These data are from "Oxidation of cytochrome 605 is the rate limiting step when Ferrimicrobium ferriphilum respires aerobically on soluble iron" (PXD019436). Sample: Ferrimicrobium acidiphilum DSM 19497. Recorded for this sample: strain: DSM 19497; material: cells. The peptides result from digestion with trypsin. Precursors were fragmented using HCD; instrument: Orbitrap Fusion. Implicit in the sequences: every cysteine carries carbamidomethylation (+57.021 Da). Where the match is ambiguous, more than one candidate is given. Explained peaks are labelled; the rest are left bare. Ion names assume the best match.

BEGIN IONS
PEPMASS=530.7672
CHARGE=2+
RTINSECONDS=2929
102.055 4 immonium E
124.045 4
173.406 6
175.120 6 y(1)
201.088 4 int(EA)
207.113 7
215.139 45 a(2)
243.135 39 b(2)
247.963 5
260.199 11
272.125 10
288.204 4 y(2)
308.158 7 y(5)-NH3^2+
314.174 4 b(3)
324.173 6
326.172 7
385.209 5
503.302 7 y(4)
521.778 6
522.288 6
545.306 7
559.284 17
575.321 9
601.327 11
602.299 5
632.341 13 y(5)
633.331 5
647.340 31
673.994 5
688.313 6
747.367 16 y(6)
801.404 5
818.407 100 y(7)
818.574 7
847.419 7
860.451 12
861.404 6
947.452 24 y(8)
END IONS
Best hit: LEADENTLR
Assignment confidence: high
Close rivals: n/a
Modifications: none; Mass error: +0.2 ppm; Matched intensity: 57%; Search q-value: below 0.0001; Organism: Ferrimicrobium acidiphilum; Measured neutral mass: 1059.520 Da; Stretches of unproven order: N6-T7